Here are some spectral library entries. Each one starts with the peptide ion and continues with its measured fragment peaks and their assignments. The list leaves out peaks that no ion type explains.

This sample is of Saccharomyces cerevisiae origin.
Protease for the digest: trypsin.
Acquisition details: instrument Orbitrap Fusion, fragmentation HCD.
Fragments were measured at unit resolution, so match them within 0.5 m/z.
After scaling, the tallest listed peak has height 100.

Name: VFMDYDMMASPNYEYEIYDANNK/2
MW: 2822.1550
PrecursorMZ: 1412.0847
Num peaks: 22
120.1 18 imm(F)
219.2 32 a2
247.1 63 b2
261.0 18 y2
375.1 53 y3
378.1 41 b3
446.1 39 y4
465.1 22 a4
493.2 44 b4
561.3 67 y5
656.2 51 b5
724.3 100 y6
725.3 25 y6 13C
753.3 33 b6-H2O
771.2 29 b6
837.4 50 y7
874.3 24 a7
902.3 34 b7
966.4 24 y8
1104.4 18 b9
1129.5 21 y9
1632.7 20 y13
Match probability: 99%

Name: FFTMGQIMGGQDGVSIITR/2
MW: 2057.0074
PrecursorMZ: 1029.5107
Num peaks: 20
175.1 18 y1
267.1 31 a2
276.2 29 y2
295.1 31 b2
378.1 35 b3-H2O
389.3 47 y3
396.1 57 b3
502.2 23 y4
589.3 40 y5
712.3 20 b6
745.4 56 y7
807.3 23 b7-H2O
825.3 22 b7
860.4 21 y8
882.5 19 y17++
1020.6 18 precursor-H2O++
1045.5 40 y10
1102.6 100 y11
1103.6 37 y11 13C
1233.6 30 y12
Match probability: 99%